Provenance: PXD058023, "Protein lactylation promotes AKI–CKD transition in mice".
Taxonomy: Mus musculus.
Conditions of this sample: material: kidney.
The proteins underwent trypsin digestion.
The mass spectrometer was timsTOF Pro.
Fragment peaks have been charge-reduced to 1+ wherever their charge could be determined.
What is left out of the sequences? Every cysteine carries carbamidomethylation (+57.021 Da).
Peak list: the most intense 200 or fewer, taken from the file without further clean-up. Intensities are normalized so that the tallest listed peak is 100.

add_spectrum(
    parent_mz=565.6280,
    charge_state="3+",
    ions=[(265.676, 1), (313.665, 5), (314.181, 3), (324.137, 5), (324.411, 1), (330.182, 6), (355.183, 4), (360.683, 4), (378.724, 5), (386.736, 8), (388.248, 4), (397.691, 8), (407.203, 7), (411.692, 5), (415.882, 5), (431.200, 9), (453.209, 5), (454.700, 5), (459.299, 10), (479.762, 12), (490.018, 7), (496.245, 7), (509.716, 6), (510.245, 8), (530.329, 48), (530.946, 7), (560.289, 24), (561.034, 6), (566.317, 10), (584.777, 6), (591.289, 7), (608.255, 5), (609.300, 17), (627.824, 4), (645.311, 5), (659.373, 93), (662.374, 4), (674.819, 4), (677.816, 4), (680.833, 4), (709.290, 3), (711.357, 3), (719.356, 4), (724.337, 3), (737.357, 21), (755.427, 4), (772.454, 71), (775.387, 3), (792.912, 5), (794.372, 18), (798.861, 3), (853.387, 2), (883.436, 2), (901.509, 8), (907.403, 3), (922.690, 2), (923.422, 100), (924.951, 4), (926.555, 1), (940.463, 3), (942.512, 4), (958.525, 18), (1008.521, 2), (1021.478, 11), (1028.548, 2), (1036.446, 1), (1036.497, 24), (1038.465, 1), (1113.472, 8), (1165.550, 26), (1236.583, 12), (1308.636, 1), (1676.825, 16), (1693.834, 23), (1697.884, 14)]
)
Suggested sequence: DAHAK[+86.0368]QGELEAALQK - 90%
Modifications: hydroxyisobutyrylation on K5 | Formula: C72H119N21O26 | Error: -0.8 ppm | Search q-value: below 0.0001 | Organism: Mus musculus | Measured neutral mass: 1693.862 Da
Explained peaks: 388.248 -> y3+, 459.299 -> y4+, 530.329 -> y5+, 659.373 -> y6+, 772.454 -> y7+, 386.736 -> y7++, 901.509 -> y8+, 958.525 -> y9+, 479.762 -> y9++, 609.300 -> b5+, 737.357 -> b6+, 794.372 -> b7+, 397.691 -> b7++, 923.422 -> b8+, 1036.497 -> b9+, 1165.550 -> b10+, 1236.583 -> b11+, 755.427 -> y7-NH3+, 591.289 -> b5-H2O+, 719.356 -> b6-H2O+, 453.209 -> b8-H2O++, 510.245 -> b9-NH3++, 645.311 -> b12-H2O++